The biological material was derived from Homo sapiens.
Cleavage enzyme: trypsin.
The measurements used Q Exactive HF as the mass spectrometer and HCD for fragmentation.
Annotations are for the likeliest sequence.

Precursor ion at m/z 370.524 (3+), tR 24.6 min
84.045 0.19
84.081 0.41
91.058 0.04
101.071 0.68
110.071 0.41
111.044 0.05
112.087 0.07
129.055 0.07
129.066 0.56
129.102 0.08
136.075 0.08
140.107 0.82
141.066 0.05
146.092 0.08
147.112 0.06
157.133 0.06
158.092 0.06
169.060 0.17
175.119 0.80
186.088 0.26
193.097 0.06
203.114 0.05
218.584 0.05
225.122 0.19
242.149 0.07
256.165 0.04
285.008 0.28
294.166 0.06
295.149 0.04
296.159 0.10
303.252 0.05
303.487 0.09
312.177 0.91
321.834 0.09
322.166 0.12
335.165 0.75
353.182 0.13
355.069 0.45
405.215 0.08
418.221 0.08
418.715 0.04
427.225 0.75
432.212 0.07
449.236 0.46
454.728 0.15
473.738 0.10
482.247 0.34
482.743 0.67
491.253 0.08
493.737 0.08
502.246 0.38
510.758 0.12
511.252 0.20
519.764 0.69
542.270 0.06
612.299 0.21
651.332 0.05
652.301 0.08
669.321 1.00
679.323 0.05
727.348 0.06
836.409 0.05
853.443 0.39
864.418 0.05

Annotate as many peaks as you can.
669.32 y(5)+, 312.18 y(2)+, 175.12 y(1)+, 427.23 y(6)++, 335.17 y(5)++, 519.76 y(8)++, 101.07 a(2)+, 482.74 y(7)-NH3++, 129.07 b(2)+, 449.24 y(3)+, 110.07 immonium H, 853.44 y(6)+, 186.09 internal GQ, 612.30 y(4)+, 511.25 y(8)-NH3++, 225.12 y(3)++, 84.05 immonium Q-NH3, 322.17 b(6)-H2O++, 405.22 internal K(+56.03)GY, 136.08 immonium Y, 652.30 y(5)-NH3+, 491.25 y(7)++, 112.09 immonium R-NH3, 242.15 internal K(+56.03)G, 432.21 y(3)-NH3+, 158.09 y(1)-NH3+, 542.27 internal K(+56.03)GYH, 294.17 y(2)-H2O+, 836.41 y(6)-NH3+, 418.72 y(6)-NH3++, 295.15 y(2)-NH3+

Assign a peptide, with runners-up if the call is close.
AGQK(+56.03)GYHHR
Posterior probability: 0.90